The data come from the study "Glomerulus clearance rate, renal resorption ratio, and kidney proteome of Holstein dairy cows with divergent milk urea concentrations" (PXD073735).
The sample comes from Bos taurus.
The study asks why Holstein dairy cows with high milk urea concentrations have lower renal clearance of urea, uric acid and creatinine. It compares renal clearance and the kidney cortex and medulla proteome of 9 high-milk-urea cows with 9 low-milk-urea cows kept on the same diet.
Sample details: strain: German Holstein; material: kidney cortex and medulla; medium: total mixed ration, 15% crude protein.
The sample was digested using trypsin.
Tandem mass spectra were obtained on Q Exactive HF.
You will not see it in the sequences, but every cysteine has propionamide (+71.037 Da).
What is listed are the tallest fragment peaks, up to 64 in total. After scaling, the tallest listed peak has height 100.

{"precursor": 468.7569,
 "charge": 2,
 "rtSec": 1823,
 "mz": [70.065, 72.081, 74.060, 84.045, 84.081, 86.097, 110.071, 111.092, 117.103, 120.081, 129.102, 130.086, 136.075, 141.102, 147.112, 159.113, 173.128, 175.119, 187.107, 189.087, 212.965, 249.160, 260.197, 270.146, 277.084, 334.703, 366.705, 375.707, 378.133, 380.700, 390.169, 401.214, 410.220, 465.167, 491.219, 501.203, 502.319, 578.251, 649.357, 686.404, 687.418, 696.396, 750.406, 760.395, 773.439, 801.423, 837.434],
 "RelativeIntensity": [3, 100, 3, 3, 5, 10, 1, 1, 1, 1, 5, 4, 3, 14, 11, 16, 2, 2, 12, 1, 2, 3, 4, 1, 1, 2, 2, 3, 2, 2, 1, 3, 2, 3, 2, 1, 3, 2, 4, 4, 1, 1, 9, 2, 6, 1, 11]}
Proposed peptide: VSTM[+15.9949]EIIK (firm)
Theoretical neutral mass: 935.4998 Da
Mass error: -0.6 ppm
Intensity explained: 82%
Protein's organism: Bos taurus
Order not shown by the fragments: E5-I6
Labelled peaks: y1 = 147.112, y2 = 260.197, y4 = 502.319, y5 = 649.357, y6 = 750.406, y6 2+ = 375.707, y7 = 837.434, b2 = 187.107, y1-H2O = 129.102, y1-NH3 = 130.086, y6-CH4SO = 686.404, y6-H2O 2+ = 366.705, y7-CH4SO = 773.439, y7-H2O 2+ = 410.220, b3-H2O = 270.146, a2 = 159.113, int(ST) = 189.087, int(M[+15.9949]E) = 277.084, int(TM[+15.9949]E) = 378.133, int(M[+15.9949]EI) = 390.169, int(STM[+15.9949]E) = 465.167, int(TM[+15.9949]EI) = 491.219, imm V = 72.081, imm T = 74.060, imm E-H2O = 84.045, imm K-NH3 = 84.081, imm L/I = 86.097